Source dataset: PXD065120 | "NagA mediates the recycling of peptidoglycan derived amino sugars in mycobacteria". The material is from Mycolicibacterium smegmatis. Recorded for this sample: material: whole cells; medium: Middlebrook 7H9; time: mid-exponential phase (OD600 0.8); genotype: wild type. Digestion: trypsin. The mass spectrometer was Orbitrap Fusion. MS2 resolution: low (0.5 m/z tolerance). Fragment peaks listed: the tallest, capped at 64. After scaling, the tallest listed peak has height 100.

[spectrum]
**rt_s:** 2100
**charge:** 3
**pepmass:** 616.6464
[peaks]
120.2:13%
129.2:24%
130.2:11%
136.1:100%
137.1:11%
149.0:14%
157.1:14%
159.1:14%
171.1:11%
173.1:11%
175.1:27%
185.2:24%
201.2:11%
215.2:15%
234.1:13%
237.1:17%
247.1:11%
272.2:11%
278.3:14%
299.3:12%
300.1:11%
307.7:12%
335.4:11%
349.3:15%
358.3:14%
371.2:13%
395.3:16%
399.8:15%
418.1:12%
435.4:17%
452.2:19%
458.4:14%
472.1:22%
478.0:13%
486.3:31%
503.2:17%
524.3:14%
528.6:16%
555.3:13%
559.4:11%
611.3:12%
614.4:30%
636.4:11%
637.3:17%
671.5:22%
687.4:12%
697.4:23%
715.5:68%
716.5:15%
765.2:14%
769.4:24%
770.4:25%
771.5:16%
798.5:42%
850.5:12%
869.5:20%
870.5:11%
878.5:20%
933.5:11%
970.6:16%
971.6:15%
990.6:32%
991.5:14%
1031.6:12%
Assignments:
234.1 y2
555.3 y5
278.3 y5²⁺
371.2 y7²⁺
798.5 y8
399.8 y8²⁺
869.5 y9
435.4 y9²⁺
970.6 y10
272.2 b2
486.3 b4
614.4 b5
307.7 b5²⁺
715.5 b6
358.3 b6²⁺
878.5 b7
129.2 y1-H2O
697.4 b6-H2O
687.4 a6
850.5 a7
136.1 immonium Y
716.5 b6 iso1
870.5 y9 iso1
Candidates, best first: {"DRTLQTYTAGADHALSK": "99%"}
Modifications: none | Calculated monoisotopic mass: 1846.9173 Da | Mass error: +0.0 ppm | Share of listed intensity explained: 47% | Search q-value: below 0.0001 | Source protein: Phosphoribosylaminoimidazole-succinocarboxamide synthase (purC, A0R4I0) | Protein's organism: Mycolicibacterium smegmatis | Residues whose order the peaks leave open: D1-R2, T3-L4, A11-D12, H13-L15, S16-K17